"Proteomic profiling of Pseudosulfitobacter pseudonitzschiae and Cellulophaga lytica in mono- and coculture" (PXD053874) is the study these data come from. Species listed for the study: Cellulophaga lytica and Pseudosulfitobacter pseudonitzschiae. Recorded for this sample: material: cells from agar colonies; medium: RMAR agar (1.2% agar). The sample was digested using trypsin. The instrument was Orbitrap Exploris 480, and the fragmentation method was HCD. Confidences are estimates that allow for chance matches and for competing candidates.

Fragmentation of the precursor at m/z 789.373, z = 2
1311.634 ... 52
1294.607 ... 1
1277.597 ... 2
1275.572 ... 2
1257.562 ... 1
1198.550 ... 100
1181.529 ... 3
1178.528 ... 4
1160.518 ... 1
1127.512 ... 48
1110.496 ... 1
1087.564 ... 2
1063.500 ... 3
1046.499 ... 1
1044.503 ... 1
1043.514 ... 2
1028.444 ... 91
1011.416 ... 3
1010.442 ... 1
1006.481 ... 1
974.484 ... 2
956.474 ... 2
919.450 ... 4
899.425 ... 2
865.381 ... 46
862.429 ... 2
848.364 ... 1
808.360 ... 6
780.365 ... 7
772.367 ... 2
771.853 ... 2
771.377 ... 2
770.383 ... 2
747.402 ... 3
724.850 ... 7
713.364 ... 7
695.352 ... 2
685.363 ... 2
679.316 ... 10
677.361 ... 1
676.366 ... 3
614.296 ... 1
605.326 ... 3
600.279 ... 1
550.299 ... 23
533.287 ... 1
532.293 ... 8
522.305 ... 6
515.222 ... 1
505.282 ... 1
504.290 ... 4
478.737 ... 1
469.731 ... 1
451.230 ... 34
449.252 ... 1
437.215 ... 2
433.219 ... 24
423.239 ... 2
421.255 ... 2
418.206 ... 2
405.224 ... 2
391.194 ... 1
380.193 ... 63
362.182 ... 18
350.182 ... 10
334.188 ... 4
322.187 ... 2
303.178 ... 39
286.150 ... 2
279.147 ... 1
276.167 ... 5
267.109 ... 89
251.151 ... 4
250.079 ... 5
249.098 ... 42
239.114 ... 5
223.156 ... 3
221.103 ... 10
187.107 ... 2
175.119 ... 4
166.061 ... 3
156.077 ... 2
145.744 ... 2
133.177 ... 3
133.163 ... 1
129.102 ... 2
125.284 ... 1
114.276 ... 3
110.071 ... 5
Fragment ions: 110.071 = Imm-H; 175.119 = y1; 223.156 = internal HI-CO; 239.114 = a2; 249.098 = b2-H2O; 251.151 = internal HI; 267.109 = b2; 286.150 = y2-NH3; 303.178 = y2; 322.187 = internal HIA; 362.182 = b3-H2O; 380.193 = b3; 418.206 = y3; 421.255 = internal HIAV; 433.219 = b4-H2O; 451.230 = b4; 515.222 = y4-NH3; 522.305 = a5; 532.293 = b5-H2O; 550.299 = b5; 679.316 = y5; 685.363 = a6; 695.352 = b6-H2O; 713.364 = b6; 724.850 = y12²⁺; 770.383 = b7; 780.365 = prec-H2O²⁺; 808.360 = y6; 865.381 = y7; 899.425 = b8; 1010.442 = y8-H2O; 1011.416 = y8-NH3; 1028.444 = y8; 1046.499 = b9; 1110.496 = y9-NH3; 1127.512 = y9; 1181.529 = y10-NH3; 1198.550 = y10; 1257.562 = b11-H2O; 1275.572 = b11; 1294.607 = y11-NH3; 1311.634 = y11
Peptide candidates:
#1 EHIAVYGEFNDQR (prob. 99%)
Mods: none
Elemental formula: C69H100N20O23
Share of listed intensity explained: 87%
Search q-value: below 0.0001
Source protein: Glutamine synthetase (Celly_2396, F0RH09)
Organism: Cellulophaga lytica
Stretches of unproven order: none